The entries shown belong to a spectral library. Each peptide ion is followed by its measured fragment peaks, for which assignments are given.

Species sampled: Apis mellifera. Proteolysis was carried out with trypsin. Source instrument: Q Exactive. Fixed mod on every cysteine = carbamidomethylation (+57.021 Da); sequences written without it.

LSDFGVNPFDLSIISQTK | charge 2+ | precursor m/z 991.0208
    pic 110.072 / 94
    pic 120.081 / 320 = Imm-F
    pic 126.055 / 82
    pic 129.102 / 238 = y1-H2O
    pic 136.076 / 220
    pic 138.055 / 93
    pic 156.076 / 55
    pic 169.133 / 104
    pic 175.119 / 94
    pic 183.111 / 71 = b2-H2O
    pic 183.149 / 90
    pic 197.128 / 80
    pic 201.123 / 181 = b2
    pic 205.098 / 66 = FG internal
    pic 214.118 / 69 = VN internal
    pic 216.098 / 68 = SQ internal
    pic 230.152 / 48 = y2-H2O
    pic 233.127 / 49
    pic 235.108 / 59
    pic 245.128 / 62 = PF internal
    pic 248.160 / 60 = y2
    pic 261.157 / 74
    pic 271.139 / 48 = GVN internal
    pic 298.138 / 105 = b3-H2O
    pic 304.164 / 93 = FGV internal
    pic 316.150 / 276 = b3
    pic 320.124 / 95 = DFG internal
    pic 327.202 / 362
    pic 360.154 / 255 = PFD internal
    pic 389.142 / 76
    pic 407.157 / 291 = SDFG internal
    pic 417.139 / 69
    pic 420.246 / 53
    pic 435.219 / 52
    pic 445.240 / 60 = y4-H2O
    pic 458.243 / 340
    pic 463.250 / 517 = y4
    pic 473.241 / 110 = PFDL internal
    pic 505.249 / 56
    pic 506.226 / 99
    pic 542.257 / 87
    pic 560.273 / 80 = PFDLS internal
    pic 571.328 / 115
    pic 574.289 / 61
    pic 576.337 / 397 = y5
    pic 583.285 / 59
    pic 601.296 / 95 = b6-H2O
    pic 655.338 / 61
    pic 689.418 / 113 = y6
    pic 708.725 / 95
    pic 769.386 / 68
    pic 776.443 / 276 = y7
    pic 889.527 / 126 = y8
    pic 914.477 / 95
    pic 947.540 / 94
    pic 952.997 / 72
    pic 972.532 / 79
    pic 1004.552 / 268 = y9
    pic 1048.227 / 82
    pic 1248.683 / 1000 = y11
    pic 1249.668 / 456
    pic 1362.714 / 423 = y12
    pic 1373.657 / 107
    pic 1518.808 / 119 = b14
Match confidence: very strong